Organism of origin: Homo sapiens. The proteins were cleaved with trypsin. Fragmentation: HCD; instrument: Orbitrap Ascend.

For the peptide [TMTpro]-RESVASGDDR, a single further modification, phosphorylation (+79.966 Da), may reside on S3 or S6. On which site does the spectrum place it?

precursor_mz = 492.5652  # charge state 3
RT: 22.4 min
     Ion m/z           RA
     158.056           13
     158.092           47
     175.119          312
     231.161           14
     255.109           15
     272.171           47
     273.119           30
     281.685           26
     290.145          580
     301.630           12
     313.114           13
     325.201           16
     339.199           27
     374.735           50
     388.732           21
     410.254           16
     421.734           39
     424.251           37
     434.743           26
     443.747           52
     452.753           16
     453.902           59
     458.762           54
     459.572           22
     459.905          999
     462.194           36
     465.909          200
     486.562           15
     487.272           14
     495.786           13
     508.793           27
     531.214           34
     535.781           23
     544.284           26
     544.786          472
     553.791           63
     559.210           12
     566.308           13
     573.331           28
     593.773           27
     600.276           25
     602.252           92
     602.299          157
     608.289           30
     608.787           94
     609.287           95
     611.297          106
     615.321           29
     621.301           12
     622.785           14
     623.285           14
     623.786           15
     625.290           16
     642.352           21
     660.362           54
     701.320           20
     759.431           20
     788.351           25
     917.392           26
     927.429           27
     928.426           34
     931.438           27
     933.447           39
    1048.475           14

There is a fit between b3²⁺ at 339.199, b4²⁺ at 388.732 and b5²⁺ at 424.251 and S6, and none between b3²⁺ at 339.199, b4²⁺ at 388.732 and b5²⁺ at 424.251 and S3. It is on S6, making the peptide [TMTpro]-RESVAS[Phospho]GDDR.

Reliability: firm
Identified fragments:
| m/z | ion |
|---|---|
| 158.092 | y1-NH3 |
| 175.119 | y1 |
| 231.161 | b1²⁺ |
| 273.119 | y2-NH3 |
| 290.145 | y2 |
| 301.630 | y6-H3PO4²⁺ |
| 339.199 | b3²⁺ |
| 388.732 | b4²⁺ |
| 424.251 | b5²⁺ |
| 458.762 | b6-H3PO4²⁺ |
| 459.905 | prec-H3PO4³⁺ |
| 462.194 | y4 |
| 486.562 | prec-H2O³⁺ |
| 487.272 | b7-H3PO4²⁺ |
| 531.214 | y5-H3PO4 |
| 544.786 | b8-H3PO4²⁺ |
| 573.331 | b2-NH3 |
| 593.773 | b8²⁺ |
| 602.252 | y6-H3PO4 |
| 602.299 | b9-H3PO4²⁺ |
| 660.362 | b3-NH3 |
| 701.320 | y7-H3PO4 |
| 759.431 | b4-NH3 |
| 788.351 | y8-H3PO4 |
| 917.392 | y9-H3PO4 |